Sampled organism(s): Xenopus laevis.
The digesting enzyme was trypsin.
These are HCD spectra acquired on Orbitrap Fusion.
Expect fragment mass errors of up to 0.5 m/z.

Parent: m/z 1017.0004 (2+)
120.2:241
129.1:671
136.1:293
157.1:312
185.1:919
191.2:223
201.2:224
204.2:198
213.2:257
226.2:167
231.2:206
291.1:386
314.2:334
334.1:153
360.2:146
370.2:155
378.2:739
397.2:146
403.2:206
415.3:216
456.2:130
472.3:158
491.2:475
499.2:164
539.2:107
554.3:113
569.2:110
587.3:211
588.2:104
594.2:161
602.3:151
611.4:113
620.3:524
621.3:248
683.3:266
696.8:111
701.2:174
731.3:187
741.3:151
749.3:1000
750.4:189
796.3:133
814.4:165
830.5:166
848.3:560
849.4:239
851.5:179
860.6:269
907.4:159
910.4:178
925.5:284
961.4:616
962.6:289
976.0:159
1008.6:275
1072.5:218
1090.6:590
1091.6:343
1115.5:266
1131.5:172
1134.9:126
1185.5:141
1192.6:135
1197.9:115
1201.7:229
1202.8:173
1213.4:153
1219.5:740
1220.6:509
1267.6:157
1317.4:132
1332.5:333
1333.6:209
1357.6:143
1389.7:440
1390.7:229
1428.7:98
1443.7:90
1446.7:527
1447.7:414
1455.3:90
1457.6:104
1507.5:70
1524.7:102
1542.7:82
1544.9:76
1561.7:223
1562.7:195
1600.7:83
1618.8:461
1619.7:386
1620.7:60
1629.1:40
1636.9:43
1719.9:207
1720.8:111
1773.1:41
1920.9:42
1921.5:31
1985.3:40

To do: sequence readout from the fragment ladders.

The precursor, m/z 1017.0004 with charge state 2+, has neutral mass 2031.986 Da.

In the y series, reading runs from the C-terminus and begins at water plus a proton (19.018):
y2 204.2: +185.2 = possibly A + N, or G + K/Q (order not shown)
y3 291.1: +86.9 = S
y4 378.2: +87.1 = S
y5 491.2: +113.0 = L/I
y6 620.3: +129.1 = E
y7 749.3: +129.0 = E
y8 848.3: +99.0 = V
y9 961.4: +113.1 = L/I
y10 1090.6: +129.2 = E
y11 1219.5: +128.9 = E
y12 1332.5: +113.0 = L/I
y13 1389.7: +57.2 = G
y14 1446.7: +57.0 = G
y15 1561.7: +115.0 = D
y16 1618.8: +57.1 = G
y17 1719.9: +101.1 = T
Subtracting the last y ion from MH+: 313.1 = a stretch that the mass alone does not identify

Start at 1.007 (a proton) and follow the b series from the N-terminus:
b2 185.1: +184.1 = possibly A + L/I, or P + S (order not shown)
b3 314.2: +129.1 = E
b4 415.3: +101.1 = T
b5 472.3: +57.0 = G
b6 587.3: +115.0 = D
b 701.2: +113.9 = tentatively N, or G + G
b 814.4: +113.2 = L/I
b 1185.5: +371.1 = a stretch that the mass alone does not identify
b 1542.7: +357.2 = a stretch that the mass alone does not identify

That gives [184.1 Da]ETGDGGLEELVEELSS[185.2 Da]; these steps do not settle the rest. Read L as L or I.

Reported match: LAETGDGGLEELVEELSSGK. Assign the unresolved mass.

The gap of 184.1 is LA, calculated 184.121.
The gap of 185.2 is GK, calculated 185.116.
Calculated mass 2031.985 Da; observed 2031.986 Da.

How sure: 0.99
Peaks accounted for:
| m/z | ion |
|---|---|
| 129.1 | y1-H2O |
| 157.1 | a2 |
| 185.1 | b2 |
| 204.2 | y2 |
| 291.1 | y3 |
| 314.2 | b3 |
| 360.2 | y4-H2O |
| 378.2 | y4 |
| 397.2 | b4-H2O |
| 415.3 | b4 |
| 472.3 | b5 |
| 491.2 | y5 |
| 569.2 | b6-H2O |
| 587.3 | b6 |
| 588.2 | b6 isotope |
| 602.3 | y6-H2O |
| 620.3 | y6 |
| 621.3 | y6 isotope |
| 683.3 | b8-H2O |
| 701.2 | b8 |
| 731.3 | y7-H2O |
| 749.3 | y7 |
| 750.4 | y7 isotope |
| 796.3 | b9-H2O |
| 814.4 | b9 |
| 848.3 | y8 |
| 849.4 | y8 isotope |
| 860.6 | y17++ |
| 961.4 | y9 |
| 962.6 | y9 isotope |
| 1072.5 | b11 or y10-H2O |
| 1090.6 | y10 |
| 1091.6 | y10 isotope |
| 1185.5 | b12 |
| 1219.5 | y11 |
| 1220.6 | y11 isotope |
| 1332.5 | y12 |
| 1333.6 | y12 isotope |
| 1389.7 | y13 |
| 1390.7 | y13 isotope |
| 1428.7 | y14-H2O |
| 1446.7 | y14 |
| 1447.7 | y14 isotope |
| 1524.7 | b15-H2O |
| 1542.7 | b15 |
| 1561.7 | y15 |
| 1562.7 | y15 isotope |
| 1600.7 | y16-H2O |
| 1618.8 | y16 |
| 1619.7 | y16 isotope |
| 1719.9 | y17 |
| 1720.8 | y17 isotope |